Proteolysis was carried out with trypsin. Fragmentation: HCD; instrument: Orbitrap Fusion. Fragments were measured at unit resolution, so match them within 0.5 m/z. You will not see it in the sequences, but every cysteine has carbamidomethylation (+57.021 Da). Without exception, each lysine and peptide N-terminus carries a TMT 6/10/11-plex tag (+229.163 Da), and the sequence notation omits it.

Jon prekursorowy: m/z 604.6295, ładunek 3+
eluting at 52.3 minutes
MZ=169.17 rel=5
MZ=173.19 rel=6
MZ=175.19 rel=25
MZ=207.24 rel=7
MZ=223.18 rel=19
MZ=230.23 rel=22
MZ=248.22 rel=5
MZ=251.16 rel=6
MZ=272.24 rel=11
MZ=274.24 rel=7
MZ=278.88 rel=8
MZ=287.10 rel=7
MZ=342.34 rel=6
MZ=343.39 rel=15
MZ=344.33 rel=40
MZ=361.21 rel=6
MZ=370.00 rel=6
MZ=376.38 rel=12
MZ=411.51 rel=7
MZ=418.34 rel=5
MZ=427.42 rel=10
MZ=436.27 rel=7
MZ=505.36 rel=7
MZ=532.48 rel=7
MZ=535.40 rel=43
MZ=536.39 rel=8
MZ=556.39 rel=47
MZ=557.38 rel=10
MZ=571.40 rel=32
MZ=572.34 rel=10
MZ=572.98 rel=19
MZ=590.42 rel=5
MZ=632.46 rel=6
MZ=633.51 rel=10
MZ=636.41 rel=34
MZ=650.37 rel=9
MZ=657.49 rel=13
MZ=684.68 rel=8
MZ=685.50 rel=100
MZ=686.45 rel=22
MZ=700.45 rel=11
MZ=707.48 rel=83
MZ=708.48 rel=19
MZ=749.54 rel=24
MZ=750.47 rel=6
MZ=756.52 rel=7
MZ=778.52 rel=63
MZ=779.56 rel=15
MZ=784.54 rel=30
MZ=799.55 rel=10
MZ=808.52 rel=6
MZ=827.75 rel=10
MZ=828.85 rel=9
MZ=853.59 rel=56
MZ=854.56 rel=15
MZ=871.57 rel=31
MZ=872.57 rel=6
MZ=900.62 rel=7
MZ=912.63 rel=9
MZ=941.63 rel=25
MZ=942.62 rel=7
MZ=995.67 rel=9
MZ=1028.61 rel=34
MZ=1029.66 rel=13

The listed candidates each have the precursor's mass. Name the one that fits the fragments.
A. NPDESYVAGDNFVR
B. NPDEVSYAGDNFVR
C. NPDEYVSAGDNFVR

B; NPDEVSYAGDNFVR. Matched b and y ion counts: 10 for A, 13 for B and 10 for C.

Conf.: firm
Annotated peaks:
* 175.19 = y1 +R
* 274.24 = y2 +V
* 535.40 = y4 +NF
* 650.37 = y5 +D
* 707.48 = y6 +G
* 778.52 = y7 +A
* 941.63 = y8 +Y
* 1028.61 = y9 +S
* 344.33 = b1 +N
* 556.39 = b3 +PD
* 685.50 = b4 +E
* 343.39 = b4 2+
* 784.54 = b5 +V
* 871.57 = b6 +S
* 632.46 = y5-H2O
* 633.51 = y5-NH3
* 853.59 = b6-H2O
* 572.98 = b9-H2O 2+
* 657.49 = a4
* 756.52 = a5
* 536.39 = y4 isotope
* 557.38 = b3 isotope
* 708.48 = y6 isotope
* 779.56 = y7 isotope
* 872.57 = b6 isotope
* 942.62 = y8 isotope
* 1029.66 = y9 isotope